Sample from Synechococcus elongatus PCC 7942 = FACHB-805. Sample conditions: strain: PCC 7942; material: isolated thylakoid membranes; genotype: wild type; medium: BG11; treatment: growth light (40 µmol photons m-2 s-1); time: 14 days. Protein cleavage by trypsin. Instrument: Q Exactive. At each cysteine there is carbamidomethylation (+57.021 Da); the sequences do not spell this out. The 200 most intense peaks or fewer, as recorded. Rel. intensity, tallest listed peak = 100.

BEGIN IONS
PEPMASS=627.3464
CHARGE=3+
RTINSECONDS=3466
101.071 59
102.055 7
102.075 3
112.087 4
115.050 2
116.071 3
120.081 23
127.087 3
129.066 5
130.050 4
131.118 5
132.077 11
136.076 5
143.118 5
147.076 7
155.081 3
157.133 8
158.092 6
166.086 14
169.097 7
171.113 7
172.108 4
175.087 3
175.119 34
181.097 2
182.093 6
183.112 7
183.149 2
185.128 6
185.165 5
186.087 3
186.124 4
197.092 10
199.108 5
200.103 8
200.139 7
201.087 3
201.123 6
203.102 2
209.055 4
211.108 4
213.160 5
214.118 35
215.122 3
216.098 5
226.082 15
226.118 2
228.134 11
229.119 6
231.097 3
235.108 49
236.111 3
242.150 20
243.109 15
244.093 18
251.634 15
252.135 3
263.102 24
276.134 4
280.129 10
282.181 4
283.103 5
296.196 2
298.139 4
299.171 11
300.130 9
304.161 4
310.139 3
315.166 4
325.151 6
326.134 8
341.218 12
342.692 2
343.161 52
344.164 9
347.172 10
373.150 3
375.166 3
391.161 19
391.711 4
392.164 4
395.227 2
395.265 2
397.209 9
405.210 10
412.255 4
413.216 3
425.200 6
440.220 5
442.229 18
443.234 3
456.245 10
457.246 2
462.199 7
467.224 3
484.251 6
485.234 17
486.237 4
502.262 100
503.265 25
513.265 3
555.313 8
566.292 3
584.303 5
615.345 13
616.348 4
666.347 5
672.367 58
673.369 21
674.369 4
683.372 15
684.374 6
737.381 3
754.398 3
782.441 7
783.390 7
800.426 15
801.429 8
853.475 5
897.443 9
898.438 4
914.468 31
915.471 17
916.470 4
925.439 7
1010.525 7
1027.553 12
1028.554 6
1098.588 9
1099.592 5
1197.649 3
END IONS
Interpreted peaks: 502.26 -> y4, 101.07 -> Q immonium, 672.37 -> y6, 343.16 -> b3, 214.12 -> b2, 175.12 -> y1, 914.47 -> y8, 503.27 -> y4+i, 673.37 -> y6+i, 242.15 -> internal LQ, 442.23 -> b4, 244.09 -> internal NE, 485.23 -> y4-NH3, 915.47 -> y8+i, 683.37 -> b6, 243.11 -> internal NQ, 251.63 -> y4(2+), 800.43 -> y7, 226.08 -> internal NE-H2O, 615.35 -> y5, 341.22 -> internal VLQ, 1027.55 -> y9, 299.17 -> y5-H2O(2+), 228.13 -> internal QV, 197.09 -> b2-NH3, 405.21 -> y3, 456.25 -> internal NEVL, 897.44 -> y8-NH3, 1098.59 -> y10, 300.13 -> internal NQG, 344.16 -> b3+i, 801.43 -> y7+i, 326.13 -> b3-NH3, 157.13 -> internal AI-CO, 555.31 -> b5, 200.14 -> internal QV-CO, 102.06 -> E immonium, 171.11 -> internal VA, 782.44 -> b7, 1010.53 -> y9-NH3, 684.37 -> b6+i, 484.25 -> y4-H2O, 185.13 -> internal AI, 1028.55 -> y9+i, 425.20 -> b4-NH3, 229.12 -> internal EV, 325.15 -> b3-H2O, 201.12 -> internal EV-CO, 158.09 -> y1-NH3, 1099.59 -> y10+i, 216.10 -> internal NE-CO, 666.35 -> b6-NH3, 185.17 -> internal VL-CO, 853.48 -> b8, 199.11 -> internal PT, 143.12 -> internal VA-CO, 213.16 -> internal VL, 391.71 -> y7-H2O(2+), 412.26 -> internal LQVA, 674.37 -> y6+2i, 304.16 -> y2, 486.24 -> y4-NH3+i, 315.17 -> a3, 916.47 -> y8+2i, 112.09 -> R-NH3 immonium, 211.11 -> internal EV-H2O, 186.12 -> a2, 616.35 -> y5+i, 1197.65 -> y11, 186.09 -> internal QG, 102.08 -> Q immonium+i, 252.14 -> y4(2+)+i, 231.10 -> internal TE, 215.12 -> b2+i, 443.23 -> b4+i, 413.22 -> internal INQG, 181.10 -> internal PT-H2O, 457.25 -> internal NEVL+i, 203.10 -> internal TE-CO
Proposed peptide: VNEVLQVAINQGLPTER
ID confidence: secure, 99%
Modified residues: none
Elemental formula: C81H138N24O27
Calculated mass: 1879.0163 Da
Precursor mass error: +0.6 ppm
Matched intensity: 73%
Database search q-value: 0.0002
Observed mass: 1879.017 Da
Residues whose order the peaks leave open: V1-N2